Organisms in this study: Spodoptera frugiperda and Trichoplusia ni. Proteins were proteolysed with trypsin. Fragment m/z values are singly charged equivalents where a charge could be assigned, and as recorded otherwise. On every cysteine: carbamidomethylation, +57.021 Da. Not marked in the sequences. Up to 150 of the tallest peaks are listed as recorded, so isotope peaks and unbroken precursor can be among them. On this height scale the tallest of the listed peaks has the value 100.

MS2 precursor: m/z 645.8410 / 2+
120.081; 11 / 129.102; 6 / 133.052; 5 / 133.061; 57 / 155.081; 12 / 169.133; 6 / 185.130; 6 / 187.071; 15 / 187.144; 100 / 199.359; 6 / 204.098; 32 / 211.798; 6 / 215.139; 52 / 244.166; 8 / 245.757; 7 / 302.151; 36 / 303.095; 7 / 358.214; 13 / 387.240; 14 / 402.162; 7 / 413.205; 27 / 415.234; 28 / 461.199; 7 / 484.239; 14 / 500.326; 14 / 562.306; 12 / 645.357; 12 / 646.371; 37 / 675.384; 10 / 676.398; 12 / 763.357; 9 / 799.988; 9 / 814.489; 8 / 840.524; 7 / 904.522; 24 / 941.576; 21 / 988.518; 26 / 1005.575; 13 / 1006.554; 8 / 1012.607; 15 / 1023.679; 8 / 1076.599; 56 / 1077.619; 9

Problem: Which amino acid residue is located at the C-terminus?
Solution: N (asparagine).

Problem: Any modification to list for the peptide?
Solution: No, there is none to report.

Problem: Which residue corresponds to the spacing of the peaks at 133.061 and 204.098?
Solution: The residue mass of alanine (A) is 71.037, which matches the gap of 71.037.

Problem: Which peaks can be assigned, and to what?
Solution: 133.061 y1+ +N, 204.098 y2+ +A, 763.357 y7+, 155.081 b2+ +GP, 302.151 b3+ +F, 415.234 b4+ +L, 675.384 b6+ +IF, 988.518 b9+ +PSE, 187.071 y2-NH3+, 387.240 a4+, 358.214 internal-PFL, 413.205 internal-PSEV, 461.199 internal-FPSE, 484.239 internal-PSEVA, 120.081 F immonium

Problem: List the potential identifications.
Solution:
#1 GPFLIFPSEVAN: 99%